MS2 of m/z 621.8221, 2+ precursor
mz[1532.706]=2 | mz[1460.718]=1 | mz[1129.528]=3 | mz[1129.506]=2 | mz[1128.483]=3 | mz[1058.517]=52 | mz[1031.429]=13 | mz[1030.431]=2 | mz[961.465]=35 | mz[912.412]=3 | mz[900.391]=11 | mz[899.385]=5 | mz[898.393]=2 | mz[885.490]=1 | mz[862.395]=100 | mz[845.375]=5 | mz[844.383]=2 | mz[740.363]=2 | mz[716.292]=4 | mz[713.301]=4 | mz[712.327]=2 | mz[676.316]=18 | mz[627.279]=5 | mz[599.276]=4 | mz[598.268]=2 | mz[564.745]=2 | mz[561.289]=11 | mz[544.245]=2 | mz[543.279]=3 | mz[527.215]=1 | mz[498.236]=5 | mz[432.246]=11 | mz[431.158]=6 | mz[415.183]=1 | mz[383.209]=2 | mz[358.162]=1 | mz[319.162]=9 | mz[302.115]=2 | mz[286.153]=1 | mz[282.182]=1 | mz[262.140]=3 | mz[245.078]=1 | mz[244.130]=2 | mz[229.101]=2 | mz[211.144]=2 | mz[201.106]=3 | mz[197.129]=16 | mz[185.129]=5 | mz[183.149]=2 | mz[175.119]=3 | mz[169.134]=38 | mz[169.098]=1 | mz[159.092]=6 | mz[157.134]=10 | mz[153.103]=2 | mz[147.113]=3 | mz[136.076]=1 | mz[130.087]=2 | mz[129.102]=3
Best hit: LAPVWDELGDK, probability 0.99
PTMs: none
Intensity explained: 82%
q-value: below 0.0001
Precursor neutral mass: 1241.630 Da
Interpreted peaks: y1 = 147.11, y2 = 262.14, y3 = 319.16, y4 = 432.25, y5 = 561.29, y6 = 676.32, y7 = 862.40, y8 = 961.47, y9 = 1058.52, b2 = 185.13, b3 = 282.18, y1-H2O = 129.10, y1-NH3 = 130.09, y2-H2O = 244.13, y5-H2O = 543.28, y7-H2O = 844.38, y7-NH3 = 845.38, a2 = 157.13, int(AP) = 169.10, int(PV-CO) = 169.13, int(PV) = 197.13, int(DE) = 245.08, int(VW) = 286.15, int(WD) = 302.12, int(DEL) = 358.16, int(PVW) = 383.21, int(DELG) = 415.18, int(WDE) = 431.16, int(PVWD) = 498.24, int(WDEL) = 544.25, int(PVWDE) = 627.28, int(PVWDEL) = 740.36, imm. W = 159.09

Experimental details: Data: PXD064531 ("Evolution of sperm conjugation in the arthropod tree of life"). The sample: organism: Cuerna striata; material: spermatostyles (pooled from several males); extract: SDS-PAGE gel slice, in-gel tryptic digest; fraction: gel slice 3. Enzyme: trypsin. Instrument of acquisition: Orbitrap Fusion Lumos.